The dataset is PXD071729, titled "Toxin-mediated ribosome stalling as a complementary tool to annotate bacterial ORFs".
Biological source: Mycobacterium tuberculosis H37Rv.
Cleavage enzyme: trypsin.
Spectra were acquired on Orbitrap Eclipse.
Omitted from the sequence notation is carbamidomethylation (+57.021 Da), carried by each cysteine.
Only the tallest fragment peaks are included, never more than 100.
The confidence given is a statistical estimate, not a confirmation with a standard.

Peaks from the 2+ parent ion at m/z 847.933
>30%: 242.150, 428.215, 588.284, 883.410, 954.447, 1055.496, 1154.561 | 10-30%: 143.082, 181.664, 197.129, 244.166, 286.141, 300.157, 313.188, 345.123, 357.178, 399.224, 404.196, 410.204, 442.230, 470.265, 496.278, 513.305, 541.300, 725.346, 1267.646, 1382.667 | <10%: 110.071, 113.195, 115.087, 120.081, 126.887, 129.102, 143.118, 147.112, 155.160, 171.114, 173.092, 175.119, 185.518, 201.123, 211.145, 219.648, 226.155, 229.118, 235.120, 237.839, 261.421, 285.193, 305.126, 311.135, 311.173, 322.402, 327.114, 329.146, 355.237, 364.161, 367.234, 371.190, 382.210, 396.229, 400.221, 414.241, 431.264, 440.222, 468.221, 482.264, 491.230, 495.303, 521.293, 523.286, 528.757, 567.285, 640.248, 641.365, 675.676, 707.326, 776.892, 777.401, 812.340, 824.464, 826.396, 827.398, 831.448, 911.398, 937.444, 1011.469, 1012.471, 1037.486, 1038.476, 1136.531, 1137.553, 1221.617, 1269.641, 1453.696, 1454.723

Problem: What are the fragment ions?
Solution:
m/z 110.071: imm(H)
m/z 115.087: a2
m/z 129.102: y1-H2O
m/z 143.082: b2
m/z 143.118: int AV-CO
m/z 147.112: y1
m/z 171.114: int AV
m/z 173.092: int TA
m/z 201.123: int VT
m/z 226.155: y2-H2O
m/z 229.118: int DL
m/z 235.120: int HP
m/z 242.150: b3
m/z 244.166: y2
m/z 285.193: a4
m/z 286.141: int VAD
m/z 300.157: int ADL
m/z 313.188: b4
m/z 327.114: int PSC-H2O
m/z 345.123: int PSC
m/z 357.178: int AVAD
m/z 399.224: int VADL
m/z 400.221: a5
m/z 404.196: y3
m/z 410.204: b5-H2O
m/z 428.215: b5
m/z 491.230: y4
m/z 513.305: a6
m/z 523.286: b6-H2O
m/z 541.300: b6
m/z 588.284: y5
m/z 707.326: y6-H2O
m/z 725.346: y6
m/z 776.892: y15++
m/z 777.401: y15++ 13C
m/z 826.396: y7
m/z 883.410: y8
m/z 954.447: y9
m/z 1037.486: y10-H2O
m/z 1038.476: y10-NH3
m/z 1055.496: y10
m/z 1137.553: y11-NH3
m/z 1154.561: y11
m/z 1267.646: y12
m/z 1382.667: y13
m/z 1453.696: y14

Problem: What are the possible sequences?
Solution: AAVADLVTAGTHPSCPK
Assignment confidence: very strong, 99%